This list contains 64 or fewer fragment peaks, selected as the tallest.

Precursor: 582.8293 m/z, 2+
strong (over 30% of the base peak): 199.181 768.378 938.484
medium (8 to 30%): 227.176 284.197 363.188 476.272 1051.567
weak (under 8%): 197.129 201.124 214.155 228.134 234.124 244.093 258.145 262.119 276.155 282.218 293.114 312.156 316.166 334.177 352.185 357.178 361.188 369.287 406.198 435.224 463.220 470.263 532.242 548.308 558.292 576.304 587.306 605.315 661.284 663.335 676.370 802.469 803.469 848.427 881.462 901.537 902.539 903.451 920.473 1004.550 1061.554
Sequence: LLGIYEISEK (very high)
Molecular formula: C54H89N11O17
Mass error: +0.2 ppm
Share of listed intensity explained: 81%
Bond coverage: 8 of 9
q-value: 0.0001
Protein match: rRNA biogenesis protein RRP5 (RRP5, Q05022)
Protein positions: 1553-1562
Precursor neutral mass: 1163.644 Da
Residues whose order the peaks leave open: E9-K10
Annotation:
276.155 y2
363.188 y3
476.272 y4
605.315 y5
768.378 y6
881.462 y7
938.484 y8
1051.567 y9
227.176 b2
284.197 b3
802.469 b7
258.145 y2-H2O
587.306 y5-H2O
920.473 y8-H2O
199.181 a2
201.124 int(IS)
293.114 int(YE)
334.177 int(GIY)
406.198 int(IYE)
463.220 int(GIYE)

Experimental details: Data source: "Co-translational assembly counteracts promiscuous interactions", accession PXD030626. Organism(s): Saccharomyces cerevisiae. Sample conditions: material: affinity pull-down eluate. The protein sample was treated with trypsin for digestion. These spectra were measured on Orbitrap Fusion Lumos. Peaks come from MaxQuant's processed lists, in which most multiply charged fragments are given as 1+.